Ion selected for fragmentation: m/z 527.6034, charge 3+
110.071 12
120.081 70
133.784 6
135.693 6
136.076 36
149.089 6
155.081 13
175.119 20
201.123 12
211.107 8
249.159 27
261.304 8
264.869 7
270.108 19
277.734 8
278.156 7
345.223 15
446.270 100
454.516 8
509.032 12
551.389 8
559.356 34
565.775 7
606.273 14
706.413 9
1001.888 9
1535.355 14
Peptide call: YIEAEPGDFITVAR (prob. 90%)
Precursor error: +0.1 ppm
Explained intensity: 74%
Bond coverage: 6 of 13
Observed mass: 1579.788 Da
Residues whose order the peaks leave open: Y1-E5, P6-D8, V12-A13
What each peak is: 175.119 [y1 +R] | 345.223 [y3 +VA] | 446.270 [y4 +T] | 559.356 [y5 +I] | 706.413 [y6 +F] | 606.273 [b5] | 249.159 [a2] | 155.081 [int(PG)] | 201.123 [int(TV)] | 270.108 [int(PGD)] | 120.081 [imm F] | 136.076 [imm Y]

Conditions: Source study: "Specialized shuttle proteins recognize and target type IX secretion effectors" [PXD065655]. The sample material stems from Flavobacterium johnsoniae. Cells cross-linked with DSSO, lysed in DDM, anti-GFP agarose pull-down, short SDS-PAGE stacking, in-gel trypsin digest; nanoLC C18 50 cm, Q Exactive Plus, data-dependent top-10 HCD, label-free quantification. Experimental condition: strain: CJ1827 (streptomycin-resistant derivative of ATCC 17061); material: cell lysate; medium: Casitone Yeast Extract (CYE); extract: anti-GFP co-immunoprecipitation after DSSO cross-linking. Digestion enzyme: trypsin. The spectra were recorded on Q Exactive Plus. Charge deconvolution was applied to those fragments whose charge was readable.